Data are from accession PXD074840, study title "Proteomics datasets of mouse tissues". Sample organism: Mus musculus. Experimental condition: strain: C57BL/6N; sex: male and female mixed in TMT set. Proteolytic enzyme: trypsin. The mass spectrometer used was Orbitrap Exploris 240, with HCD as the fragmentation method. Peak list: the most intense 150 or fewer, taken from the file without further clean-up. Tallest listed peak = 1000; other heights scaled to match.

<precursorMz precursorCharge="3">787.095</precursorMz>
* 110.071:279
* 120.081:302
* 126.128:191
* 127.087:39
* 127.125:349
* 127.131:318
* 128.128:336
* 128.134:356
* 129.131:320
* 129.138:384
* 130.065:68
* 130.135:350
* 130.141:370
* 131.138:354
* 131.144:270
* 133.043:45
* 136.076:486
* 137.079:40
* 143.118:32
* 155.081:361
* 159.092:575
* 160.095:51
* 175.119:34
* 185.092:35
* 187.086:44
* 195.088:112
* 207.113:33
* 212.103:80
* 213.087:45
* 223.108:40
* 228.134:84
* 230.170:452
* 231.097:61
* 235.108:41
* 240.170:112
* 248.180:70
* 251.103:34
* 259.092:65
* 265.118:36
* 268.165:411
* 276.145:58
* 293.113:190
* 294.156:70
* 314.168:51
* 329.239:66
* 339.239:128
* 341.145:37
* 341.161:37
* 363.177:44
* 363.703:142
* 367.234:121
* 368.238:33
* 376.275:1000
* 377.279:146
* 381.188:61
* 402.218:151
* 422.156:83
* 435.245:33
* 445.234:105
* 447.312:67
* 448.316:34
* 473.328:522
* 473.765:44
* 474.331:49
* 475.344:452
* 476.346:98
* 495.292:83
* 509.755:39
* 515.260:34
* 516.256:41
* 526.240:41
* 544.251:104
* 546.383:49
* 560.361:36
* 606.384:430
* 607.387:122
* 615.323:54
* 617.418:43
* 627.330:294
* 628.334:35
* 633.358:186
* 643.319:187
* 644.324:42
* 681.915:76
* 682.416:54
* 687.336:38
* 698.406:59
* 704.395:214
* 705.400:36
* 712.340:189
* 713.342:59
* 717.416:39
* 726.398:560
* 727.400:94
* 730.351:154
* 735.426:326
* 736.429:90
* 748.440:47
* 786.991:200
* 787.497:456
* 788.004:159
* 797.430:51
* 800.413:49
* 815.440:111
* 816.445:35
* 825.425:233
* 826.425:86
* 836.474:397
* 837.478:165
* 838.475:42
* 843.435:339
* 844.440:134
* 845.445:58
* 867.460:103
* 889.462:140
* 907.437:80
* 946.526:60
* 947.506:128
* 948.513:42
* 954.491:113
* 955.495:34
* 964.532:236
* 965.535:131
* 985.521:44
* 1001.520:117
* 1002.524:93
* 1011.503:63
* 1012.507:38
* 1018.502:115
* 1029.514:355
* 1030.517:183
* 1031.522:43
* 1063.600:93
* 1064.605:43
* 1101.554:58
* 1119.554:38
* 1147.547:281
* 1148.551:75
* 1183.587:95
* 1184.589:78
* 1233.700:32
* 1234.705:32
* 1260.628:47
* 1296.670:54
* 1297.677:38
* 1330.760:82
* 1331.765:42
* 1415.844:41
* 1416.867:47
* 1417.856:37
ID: HGVSYVSLWPGLVQTEMVK[TMT6plex] (confidence 99%)
Formula: C106[13C]4H172N25[15N]O29S; Explained intensity: 68%; Cleavages seen: 17 of 18; Protein match: Dehydrogenase/reductase SDR family member 1 (Dhrs1, Q99L04); Location: 184-202; Order not fixed by the main ion series: H1-G2
Ion assignments:
y1	376.275
y2	475.344
y3	606.384
y4	735.426
y5	836.474
y6	964.532
y7	1063.600
y9	1233.700
y10	1330.760
b2	195.088
b3	294.156
b4	381.188
b5	544.251
b6	643.319
b7	730.351
b8	843.435
b9	1029.514
b9(2+)	515.260
b11	1183.587
b12	1296.670
y4-H2O	717.416
y6-H2O	946.526
y6-NH3	947.506
y6-H2O(2+)	473.765
b3-H2O	276.145
b4-H2O	363.177
b5-H2O	526.240
b7-H2O	712.340
b8-H2O	825.425
b9-H2O	1011.503
a5	516.256
a6	615.323
a8	815.440
a9	1001.520
int PG-CO	127.087
int PG	155.081
int TE-H2O	213.087
int SY-CO	223.108
int VQ	228.134
int TE	231.097
int SY	251.103
int PGL	268.165
int WPG	341.161
int PGLV	367.234
int PGLVQ	495.292
imm(H)	110.071
imm(Y)	136.076
imm(W)	159.092
whole tag	230.170
reporter	126.128
reporter	127.125
reporter	127.131
reporter	128.128
reporter	128.134
reporter	129.131
reporter	129.138
reporter	130.135
reporter	130.141
reporter	131.138
reporter	131.144
imm(Y) isotope	137.079
imm(W) isotope	160.095
int PGLV isotope	368.238
y1 isotope	377.279
y2 isotope	476.346
y3 isotope	607.387
b6 isotope	644.324
b7-H2O isotope	713.342
y4 isotope	736.429
a8 isotope	816.445
b8-H2O isotope	826.425
y5 isotope	837.478
y5 2nd isotope	838.475
b8 isotope	844.440
b8 2nd isotope	845.445
y6-NH3 isotope	948.513
y6 isotope	965.535
a9 isotope	1002.524
b9-H2O isotope	1012.507
b9 isotope	1030.517
b9 2nd isotope	1031.522
y7 isotope	1064.605
b11 isotope	1184.589
y9 isotope	1234.705
b12 isotope	1297.677
y10 isotope	1331.765